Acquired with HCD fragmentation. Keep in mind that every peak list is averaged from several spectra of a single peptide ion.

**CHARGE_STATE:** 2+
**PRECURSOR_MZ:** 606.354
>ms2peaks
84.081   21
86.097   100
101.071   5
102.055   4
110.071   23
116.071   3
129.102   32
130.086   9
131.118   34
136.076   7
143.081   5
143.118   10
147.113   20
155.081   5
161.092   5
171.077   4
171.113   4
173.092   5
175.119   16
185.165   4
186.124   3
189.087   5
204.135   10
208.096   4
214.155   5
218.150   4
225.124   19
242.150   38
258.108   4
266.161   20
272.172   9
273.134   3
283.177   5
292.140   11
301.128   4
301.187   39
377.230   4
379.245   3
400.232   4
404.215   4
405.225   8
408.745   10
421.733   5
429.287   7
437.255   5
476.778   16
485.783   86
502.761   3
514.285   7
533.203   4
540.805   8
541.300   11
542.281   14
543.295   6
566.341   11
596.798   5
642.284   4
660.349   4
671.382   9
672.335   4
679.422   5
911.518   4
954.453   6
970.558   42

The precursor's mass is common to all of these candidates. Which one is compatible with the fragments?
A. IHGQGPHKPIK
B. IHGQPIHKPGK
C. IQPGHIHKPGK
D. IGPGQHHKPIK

Candidate C: IQPGHIHKPGK.

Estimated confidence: very strong, 99%
Peak identities: 84.081: K-NH3 immonium | 86.097: L/I immonium | 101.071: Q immonium | 110.071: H immonium | 129.102: y1-H2O | 130.086: y1-NH3 | 147.113: y1 | 155.081: int. PG | 186.124: y2-H2O | 204.135: y2 | 214.155: a2 | 225.124: b2-NH3 | 242.150: b2 | 266.161: int. HK | 283.177: y3-H2O | 292.140: int. PGH | 301.187: y3 | 379.245: int. IHK | 400.232: y7-NH3 2+ | 405.225: int. PGHI | 408.745: y7 2+ | 437.255: y8 2+ | 485.783: y9 2+ | 541.300: y10-NH3 2+ | 542.281: int. PGHIH | 566.341: y5 | 679.422: y6 | 911.518: b8 | 970.558: y9